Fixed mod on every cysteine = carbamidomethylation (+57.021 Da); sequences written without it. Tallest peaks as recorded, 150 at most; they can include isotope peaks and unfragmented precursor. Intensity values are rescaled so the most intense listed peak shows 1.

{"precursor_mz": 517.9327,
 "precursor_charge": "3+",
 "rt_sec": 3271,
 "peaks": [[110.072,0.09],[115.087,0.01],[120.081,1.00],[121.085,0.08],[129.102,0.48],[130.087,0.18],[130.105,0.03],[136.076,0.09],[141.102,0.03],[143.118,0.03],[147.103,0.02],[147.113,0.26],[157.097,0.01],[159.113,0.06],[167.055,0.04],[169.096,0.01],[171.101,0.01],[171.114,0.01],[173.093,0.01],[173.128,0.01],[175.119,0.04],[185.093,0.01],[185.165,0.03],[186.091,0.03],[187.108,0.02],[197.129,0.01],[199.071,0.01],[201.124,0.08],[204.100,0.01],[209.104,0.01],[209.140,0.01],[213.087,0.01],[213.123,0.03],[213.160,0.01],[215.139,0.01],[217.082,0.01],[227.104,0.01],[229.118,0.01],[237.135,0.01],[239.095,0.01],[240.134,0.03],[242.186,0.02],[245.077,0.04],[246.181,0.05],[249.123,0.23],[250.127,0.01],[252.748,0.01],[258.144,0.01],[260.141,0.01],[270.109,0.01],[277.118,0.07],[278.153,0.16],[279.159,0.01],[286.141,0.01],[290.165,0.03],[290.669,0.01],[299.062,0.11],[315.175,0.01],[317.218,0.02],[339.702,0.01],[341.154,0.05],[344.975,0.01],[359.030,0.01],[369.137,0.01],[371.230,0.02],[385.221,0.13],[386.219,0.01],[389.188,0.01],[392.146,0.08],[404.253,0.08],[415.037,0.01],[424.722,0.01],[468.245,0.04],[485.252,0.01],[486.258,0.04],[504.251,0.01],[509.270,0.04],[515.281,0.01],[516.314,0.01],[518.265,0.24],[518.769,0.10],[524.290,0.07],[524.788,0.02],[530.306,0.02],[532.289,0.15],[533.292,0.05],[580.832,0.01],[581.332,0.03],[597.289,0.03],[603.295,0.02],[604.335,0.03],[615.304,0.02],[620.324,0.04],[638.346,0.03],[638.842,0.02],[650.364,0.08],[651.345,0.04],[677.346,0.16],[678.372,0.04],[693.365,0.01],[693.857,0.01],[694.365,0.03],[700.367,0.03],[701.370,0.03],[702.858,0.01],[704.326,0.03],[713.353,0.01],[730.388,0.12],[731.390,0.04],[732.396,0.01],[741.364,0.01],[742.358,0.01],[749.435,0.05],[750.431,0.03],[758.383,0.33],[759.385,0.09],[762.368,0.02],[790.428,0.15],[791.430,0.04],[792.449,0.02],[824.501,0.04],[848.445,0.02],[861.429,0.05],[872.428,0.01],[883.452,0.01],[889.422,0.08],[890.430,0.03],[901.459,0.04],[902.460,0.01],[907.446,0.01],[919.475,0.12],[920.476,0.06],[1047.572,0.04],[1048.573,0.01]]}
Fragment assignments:
| m/z | ion |
|---|---|
| 147.11 | y1 +K |
| 246.18 | y2 +V |
| 317.22 | y3 +A |
| 159.11 | y3(2+) |
| 404.25 | y4 +S |
| 620.32 | y6 +SE |
| 677.35 | y7 +G |
| 790.43 | y8 +L |
| 919.48 | y9 +E |
| 1047.57 | y10 +K |
| 524.29 | y10(2+) |
| 580.83 | y11(2+) +L |
| 638.35 | y12(2+) +D |
| 702.86 | y13(2+) +E |
| 277.12 | b2 +FE |
| 392.15 | b3 +D |
| 762.37 | b6 +LKE |
| 129.10 | y1-H2O |
| 130.09 | y1-NH3 |
| 515.28 | y5-H2O |
| 258.14 | y5-H2O(2+) |
| 603.30 | y6-NH3 |
| 901.46 | y9-H2O |
| 693.86 | y13-H2O(2+) |
| 249.12 | a2 |
| 143.12 | internal-LG-CO |
| 171.11 | internal-LG |
| 199.07 | internal-SE-H2O |
| 201.12 | internal-DL-CO |
| 217.08 | internal-SE |
| 229.12 | internal-DL |
| 242.19 | internal-LK |
| 245.08 | internal-ED |
| 371.23 | internal-LKE |
| 486.26 | internal-EDLK |
| 120.08 | imm. F |
| 121.09 | imm. F iso1 |
| 130.11 | y1-H2O iso1 |
| 250.13 | a2 iso1 |
| 524.79 | y10(2+) iso1 |
| 638.84 | y12(2+) iso1 |
| 791.43 | y8 iso1 |
| 902.46 | y9-H2O iso1 |
| 920.48 | y9 iso1 |
| 1048.57 | y10 iso1 |
Rank 1: FEDLKELGSESAVK
Confidence in the match: 99%
Elemental formula: C68H110N16O25
Theoretical neutral mass: 1550.7828 Da
Share of listed intensity explained: 54%
Bonds covered: 12 of 13
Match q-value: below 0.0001
From protein: Obg-like ATPase 1 (LOC101266277, A0A3Q7EY39)
Organism: Solanum lycopersicum
Neutral mass: 1550.776 Da

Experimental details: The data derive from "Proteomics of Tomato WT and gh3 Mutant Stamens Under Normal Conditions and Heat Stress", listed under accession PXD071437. Sample species: Solanum lycopersicum. Proteins were digested with trypsin. Source instrument: Q Exactive.